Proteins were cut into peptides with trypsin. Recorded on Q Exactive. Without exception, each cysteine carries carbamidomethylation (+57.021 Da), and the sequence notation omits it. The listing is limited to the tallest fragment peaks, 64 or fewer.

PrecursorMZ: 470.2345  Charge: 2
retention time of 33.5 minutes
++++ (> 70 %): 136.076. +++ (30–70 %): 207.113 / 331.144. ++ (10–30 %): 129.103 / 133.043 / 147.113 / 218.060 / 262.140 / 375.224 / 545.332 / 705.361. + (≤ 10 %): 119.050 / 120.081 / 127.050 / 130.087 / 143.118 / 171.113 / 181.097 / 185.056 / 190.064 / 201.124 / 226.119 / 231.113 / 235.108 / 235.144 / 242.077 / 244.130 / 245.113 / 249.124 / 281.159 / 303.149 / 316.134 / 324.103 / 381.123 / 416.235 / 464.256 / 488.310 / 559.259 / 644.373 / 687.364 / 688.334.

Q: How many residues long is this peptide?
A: The peptide has 8 residues.

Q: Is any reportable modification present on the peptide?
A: No modifications to list.

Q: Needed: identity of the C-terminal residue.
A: K (lysine).

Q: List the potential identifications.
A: AYCGLLDK (confidence 99%)

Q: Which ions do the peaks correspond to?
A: 147.113 is y1 | 262.140 is y2 | 375.224 is y3 | 488.310 is y4 | 545.332 is y5 | 705.361 is y6 | 235.108 is b2 | 129.103 is y1-H2O | 130.087 is y1-NH3 | 244.130 is y2-H2O | 245.113 is y2-NH3 | 688.334 is y6-NH3 | 207.113 is a2 | 143.118 is GL-CO internal | 171.113 is GL internal | 190.064 is CG-CO internal | 218.060 is CG internal | 324.103 is YC internal | 331.144 is CGL internal | 381.123 is YCG internal | 133.043 is imm(C(cam)) | 136.076 is imm(Y)